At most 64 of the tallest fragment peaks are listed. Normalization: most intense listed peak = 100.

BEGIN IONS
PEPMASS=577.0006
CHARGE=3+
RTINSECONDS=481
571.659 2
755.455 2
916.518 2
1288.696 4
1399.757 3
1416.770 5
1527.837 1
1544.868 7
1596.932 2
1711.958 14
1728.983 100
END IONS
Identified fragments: 916.518 y8, 1416.770 y12, 1544.868 y13 +K, 755.455 b13++, 1596.932 b14 +S, 1399.757 y12-NH3, 1527.837 y13-NH3, 1728.983 p
Top candidate: AIKKKDELERVAKSN (confidence 90%)
Formula: C74H133N23O24
Precursor mass error: -5.4 ppm
Share of listed intensity explained: 86%
Bonds covered: 5 of 14
Protein: Small ribosomal subunit protein uS7 (RPS5, P46782)
Organism: Homo sapiens
Precursor neutral mass: 1727.980 Da
Stretches of unproven order: A1-I2, K4-E7, L8-K13

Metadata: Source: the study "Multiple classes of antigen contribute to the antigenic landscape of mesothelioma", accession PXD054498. The sample under study is from Homo sapiens. Recorded for this sample: material: pleural effusion cells; clinical group: epithelioid malignant pleural mesothelioma; extract: HLA class I peptides (W6/32 immunoprecipitation). Note that the peptides were measured with no protease digestion. What were the spectra measured on? Bruker Daltonics timsTOF series.